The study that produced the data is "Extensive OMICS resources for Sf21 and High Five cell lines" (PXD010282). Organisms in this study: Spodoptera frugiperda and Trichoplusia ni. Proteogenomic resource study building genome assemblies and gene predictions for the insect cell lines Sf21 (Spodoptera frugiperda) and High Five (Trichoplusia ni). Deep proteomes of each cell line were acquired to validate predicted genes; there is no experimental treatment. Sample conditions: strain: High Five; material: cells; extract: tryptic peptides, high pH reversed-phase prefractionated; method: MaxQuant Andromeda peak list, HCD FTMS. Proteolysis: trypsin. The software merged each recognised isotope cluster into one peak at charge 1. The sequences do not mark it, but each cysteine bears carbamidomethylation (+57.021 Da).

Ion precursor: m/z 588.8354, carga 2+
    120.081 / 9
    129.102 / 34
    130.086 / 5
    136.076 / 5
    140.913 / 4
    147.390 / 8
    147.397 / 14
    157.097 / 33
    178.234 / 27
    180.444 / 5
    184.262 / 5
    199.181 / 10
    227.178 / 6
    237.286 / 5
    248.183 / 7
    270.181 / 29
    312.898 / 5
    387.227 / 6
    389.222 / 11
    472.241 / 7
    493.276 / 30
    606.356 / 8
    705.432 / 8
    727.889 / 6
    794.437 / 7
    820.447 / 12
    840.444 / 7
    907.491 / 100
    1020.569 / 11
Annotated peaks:
y4	493.276
y5 +L	606.356
y6 +V	705.432
y7 +D	820.447
y8 +S	907.491
y9 +I	1020.569
b1 +(carb)-L	157.097
b2 +I	270.181
b4 +SD	472.241
y1-NH3	130.086
a1	129.102
immonium F	120.081
Sequences that fit:
* (carb)-LISDVLFQAK - good
Mods: carbamylation on the N-terminus
Mass error: +1.0 ppm
Share of listed intensity explained: 67%
Cleavages seen: 6 of 9
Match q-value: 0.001
Protein match: THAP domain-containing protein 4-like isoform X1 (LOC113495994, A0A7E5VR48)
Position in protein: 200-209
Species: Trichoplusia ni
Residues the ladder does not order: F7-K10